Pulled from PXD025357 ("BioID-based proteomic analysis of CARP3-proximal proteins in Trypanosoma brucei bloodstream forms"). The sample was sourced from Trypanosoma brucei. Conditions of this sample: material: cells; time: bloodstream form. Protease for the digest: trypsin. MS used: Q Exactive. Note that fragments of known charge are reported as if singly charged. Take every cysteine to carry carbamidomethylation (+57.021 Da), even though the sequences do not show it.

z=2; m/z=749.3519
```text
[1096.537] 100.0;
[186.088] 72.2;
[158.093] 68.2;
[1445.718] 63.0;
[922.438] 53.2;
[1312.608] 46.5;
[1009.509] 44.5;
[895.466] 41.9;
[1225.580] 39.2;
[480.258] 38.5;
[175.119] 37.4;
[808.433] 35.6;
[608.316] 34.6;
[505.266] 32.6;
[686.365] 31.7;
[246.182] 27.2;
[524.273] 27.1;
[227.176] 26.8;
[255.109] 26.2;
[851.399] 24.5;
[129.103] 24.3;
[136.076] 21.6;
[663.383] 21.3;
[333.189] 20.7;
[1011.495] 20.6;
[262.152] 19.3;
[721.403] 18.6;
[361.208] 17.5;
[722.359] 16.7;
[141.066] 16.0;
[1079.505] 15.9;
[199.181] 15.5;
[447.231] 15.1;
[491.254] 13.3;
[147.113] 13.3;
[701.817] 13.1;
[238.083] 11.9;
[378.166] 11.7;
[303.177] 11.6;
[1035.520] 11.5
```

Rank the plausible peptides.
NASESNSSLQFASR
Probability correct: 0.99
Also possible: none in contention

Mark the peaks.
a2 = 158.09, y1 = 175.12, b2 = 186.09, b3-H2O = 255.11, y2 = 262.15, y3 = 333.19, y4 = 480.26, y5 = 608.32, y6 = 721.40, y7 = 808.43, y8 = 895.47, y9 = 1009.51, y10-NH3 = 1079.51, y10 = 1096.54, y11 = 1225.58, y12 = 1312.61

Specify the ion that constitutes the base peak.
The annotation at m/z 1096.537 is y10, which stands for the last 10 residues (SNSSLQFASR), charge 1+.